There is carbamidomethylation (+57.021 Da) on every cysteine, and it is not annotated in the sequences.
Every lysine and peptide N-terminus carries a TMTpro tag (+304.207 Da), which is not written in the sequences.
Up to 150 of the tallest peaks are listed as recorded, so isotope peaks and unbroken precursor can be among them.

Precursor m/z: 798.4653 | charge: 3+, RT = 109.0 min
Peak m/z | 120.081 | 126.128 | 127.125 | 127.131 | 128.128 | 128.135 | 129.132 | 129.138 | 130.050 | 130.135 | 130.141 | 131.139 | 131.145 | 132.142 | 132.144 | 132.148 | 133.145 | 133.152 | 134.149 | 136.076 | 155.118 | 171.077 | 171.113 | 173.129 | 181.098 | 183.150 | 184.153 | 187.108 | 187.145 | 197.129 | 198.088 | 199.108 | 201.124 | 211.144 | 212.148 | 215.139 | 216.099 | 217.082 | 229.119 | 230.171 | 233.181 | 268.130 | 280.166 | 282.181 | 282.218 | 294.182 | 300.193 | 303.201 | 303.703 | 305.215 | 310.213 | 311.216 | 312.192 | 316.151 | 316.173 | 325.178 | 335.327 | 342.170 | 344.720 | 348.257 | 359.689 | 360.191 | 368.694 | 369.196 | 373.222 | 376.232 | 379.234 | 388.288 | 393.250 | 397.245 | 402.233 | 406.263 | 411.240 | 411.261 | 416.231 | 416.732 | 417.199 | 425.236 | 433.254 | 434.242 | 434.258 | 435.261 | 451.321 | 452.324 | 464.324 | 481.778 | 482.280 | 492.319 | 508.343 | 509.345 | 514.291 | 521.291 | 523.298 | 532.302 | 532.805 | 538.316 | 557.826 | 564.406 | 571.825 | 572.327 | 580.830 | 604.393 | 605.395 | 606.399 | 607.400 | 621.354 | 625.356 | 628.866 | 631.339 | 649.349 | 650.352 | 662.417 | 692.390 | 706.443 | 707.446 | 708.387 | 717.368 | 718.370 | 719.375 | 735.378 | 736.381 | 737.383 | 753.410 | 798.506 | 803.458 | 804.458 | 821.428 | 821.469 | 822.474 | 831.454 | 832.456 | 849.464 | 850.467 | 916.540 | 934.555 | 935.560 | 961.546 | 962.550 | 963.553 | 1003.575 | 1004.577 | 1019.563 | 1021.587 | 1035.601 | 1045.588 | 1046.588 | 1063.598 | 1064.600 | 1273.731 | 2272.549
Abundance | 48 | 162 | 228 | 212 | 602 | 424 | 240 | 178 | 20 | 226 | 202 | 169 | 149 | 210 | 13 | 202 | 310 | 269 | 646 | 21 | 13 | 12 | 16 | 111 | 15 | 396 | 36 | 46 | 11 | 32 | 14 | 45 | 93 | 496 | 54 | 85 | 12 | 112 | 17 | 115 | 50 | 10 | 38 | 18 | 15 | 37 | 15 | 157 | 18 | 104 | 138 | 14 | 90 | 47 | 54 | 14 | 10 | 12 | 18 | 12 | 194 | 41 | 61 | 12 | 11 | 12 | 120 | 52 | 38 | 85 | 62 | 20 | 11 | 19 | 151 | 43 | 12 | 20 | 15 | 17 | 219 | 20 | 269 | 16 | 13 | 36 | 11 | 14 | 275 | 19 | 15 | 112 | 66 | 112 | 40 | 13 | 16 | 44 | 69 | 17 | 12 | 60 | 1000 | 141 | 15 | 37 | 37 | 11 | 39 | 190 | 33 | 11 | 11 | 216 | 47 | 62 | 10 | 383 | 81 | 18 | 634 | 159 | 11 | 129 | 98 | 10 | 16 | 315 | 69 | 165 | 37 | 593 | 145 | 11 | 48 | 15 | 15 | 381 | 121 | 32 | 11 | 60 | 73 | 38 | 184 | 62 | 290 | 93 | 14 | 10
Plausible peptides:
1. ESQSILTPLVSLDTPGK	high, 99%
Modified residues: only the fixed ones; Chemical formula: C94[13C]14H183N21[15N]4O34; Theoretical neutral mass: 2392.3710 Da; Precursor mass error: +1.3 ppm; Intensity explained: 87%
Fragment ions: 126.128 (tag reporter), 127.125 (tag reporter), 127.131 (tag reporter), 128.128 (tag reporter), 128.135 (tag reporter), 129.132 (tag reporter), 129.138 (tag reporter), 130.135 (tag reporter), 130.141 (tag reporter), 131.139 (tag reporter), 131.145 (tag reporter), 132.142 (tag reporter), 132.144 (tag reporter), 132.148 (tag reporter), 133.145 (tag reporter), 133.152 (tag reporter), 134.149 (tag reporter), 171.113 (TP-CO internal), 173.129 (SI-CO internal), 181.098 (TP-H2O internal), 183.150 (PL-CO internal), 184.153 (PL-CO internal 13C), 187.108 (VS internal), 187.145 (LT-CO internal), 197.129 (LT-H2O internal), 198.088 (SQ-H2O internal), 199.108 (TP internal), 201.124 (SI internal), 211.144 (PL internal), 212.148 (PL internal 13C), 215.139 (LT internal), 216.099 (SQ internal), 217.082 (DT internal), 229.119 (LD internal), 282.181 (LVS-H2O internal), 294.182 (LTP-H2O internal), 300.193 (LVS internal), 303.201 (y3^2), 303.703 (y3^2 13C), 305.215 (tag ion), 310.213 (PLV internal), 311.216 (PLV internal 13C), 312.192 (LTP internal), 316.151 (SLD internal), 344.720 (y4-H2O^2), 397.245 (PLVS internal), 402.233 (y5-H2O^2), 406.263 (a1), 411.240 (y5^2), 411.261 (TPLV internal), 417.199 (SLDT internal), 434.258 (b1), 435.261 (b1 13C), 451.321 (y1), 452.324 (y1 13C), 508.343 (y2), 509.345 (y2 13C), 521.291 (b2), 605.395 (y3), 606.399 (y3 13C), 607.400 (y3 13C2), 621.354 (a3), 625.356 (PLVSLD internal), 631.339 (b3-H2O), 649.349 (b3), 650.352 (b3 13C), 706.443 (y4), 707.446 (y4 13C), 708.387 (a4), 718.370 (b4-H2O), 719.375 (b4-H2O 13C), 736.381 (b4), 737.383 (b4 13C), 803.458 (y5-H2O), 804.458 (y5-H2O 13C), 821.469 (y5), 822.474 (y5 13C), 831.454 (b5-H2O), 832.456 (b5-H2O 13C), 849.464 (b5), 850.467 (b5 13C), 916.540 (y6-H2O), 934.555 (y6), 935.560 (y6 13C), 962.550 (b6), 963.553 (b6 13C), 1003.575 (y7-H2O), 1004.577 (y7-H2O 13C), 1021.587 (y7), 1035.601 (a7), 1045.588 (b7-H2O), 1046.588 (b7-H2O 13C), 1063.598 (b7), 1064.600 (b7 13C), 1273.731 (b9)

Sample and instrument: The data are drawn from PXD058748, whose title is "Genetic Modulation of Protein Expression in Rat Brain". organism=Rattus norvegicus. Conditions of this sample: material: whole brain. The digestion used trypsin. Instrument = Orbitrap Fusion; fragmentation = HCD.